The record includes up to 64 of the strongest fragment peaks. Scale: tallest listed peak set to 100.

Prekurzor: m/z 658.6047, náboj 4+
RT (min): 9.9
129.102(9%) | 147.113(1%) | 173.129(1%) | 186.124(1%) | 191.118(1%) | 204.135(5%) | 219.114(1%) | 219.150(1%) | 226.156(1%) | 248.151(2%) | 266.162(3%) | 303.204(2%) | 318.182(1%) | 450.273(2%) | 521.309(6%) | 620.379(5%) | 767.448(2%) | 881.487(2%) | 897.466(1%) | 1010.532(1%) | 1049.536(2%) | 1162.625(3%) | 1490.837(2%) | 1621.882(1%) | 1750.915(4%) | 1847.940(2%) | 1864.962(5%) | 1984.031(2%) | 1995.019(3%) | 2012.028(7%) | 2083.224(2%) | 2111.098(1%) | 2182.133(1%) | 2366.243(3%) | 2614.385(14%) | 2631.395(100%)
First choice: HKPKATEEQLKTVMENFVAFVGK
How sure: very high, 99%
Could also be: none in contention
Modified residues: none
Mass error: +0.2 ppm
Share of listed intensity explained: 88%
Observed mass: 2630.390 Da
Residues whose order the peaks leave open: H1-K2, P3-Q9, K11-V13
Peak annotations: 147.113 [y1], 204.135 [y2], 303.204 [y3], 450.273 [y4], 521.309 [y5], 620.379 [y6], 767.448 [y7], 881.487 [y8], 1010.532 [y9], 2366.243 [y21], 266.162 [b2], 1049.536 [b9], 1162.625 [b10], 1490.837 [b13], 1621.882 [b14], 1750.915 [b15], 1864.962 [b16], 2012.028 [b17], 2111.098 [b18], 2182.133 [b19], 129.102 [y1-H2O], 186.124 [y2-H2O], 248.151 [b2-H2O], 1847.940 [b16-NH3], 1995.019 [b17-NH3], 1984.031 [a17], 2631.395 [prec], 318.182 [int(FVA)]

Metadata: Cleavage enzyme: trypsin. Instrument = Q Exactive.